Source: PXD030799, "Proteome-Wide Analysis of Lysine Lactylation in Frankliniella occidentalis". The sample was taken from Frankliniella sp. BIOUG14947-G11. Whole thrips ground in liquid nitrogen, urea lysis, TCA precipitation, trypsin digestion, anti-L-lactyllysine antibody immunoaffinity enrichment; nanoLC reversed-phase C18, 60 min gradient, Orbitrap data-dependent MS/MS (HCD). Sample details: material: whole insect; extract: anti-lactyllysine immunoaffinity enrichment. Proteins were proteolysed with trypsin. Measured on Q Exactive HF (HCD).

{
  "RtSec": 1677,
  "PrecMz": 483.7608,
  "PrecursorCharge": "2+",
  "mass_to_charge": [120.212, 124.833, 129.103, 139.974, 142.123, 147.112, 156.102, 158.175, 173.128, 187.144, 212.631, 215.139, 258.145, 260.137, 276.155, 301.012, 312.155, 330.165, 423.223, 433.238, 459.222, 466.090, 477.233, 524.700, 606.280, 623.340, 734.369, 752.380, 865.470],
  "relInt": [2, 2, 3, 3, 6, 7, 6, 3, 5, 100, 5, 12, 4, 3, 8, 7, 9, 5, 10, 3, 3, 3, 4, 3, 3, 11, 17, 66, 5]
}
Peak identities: 187.14: a2+, 752.38: y5+, 734.37: y5-H2O+, 215.14: b2+, 623.34: y4+, 423.22: y3+, 312.16: internal EK[+72.0211]-H2O, 276.16: y2+, 147.11: y1+, 865.47: y6+, 330.17: internal EK[+72.0211], 258.15: y2-H2O+, 477.23: internal EK[+72.0211]F, 459.22: internal EK[+72.0211]F-H2O, 433.24: y6++, 129.10: y1-H2O+, 606.28: internal EK[+72.0211]FE
Top candidate: TIEK[+72.0211]FEK
Confidence: 0.75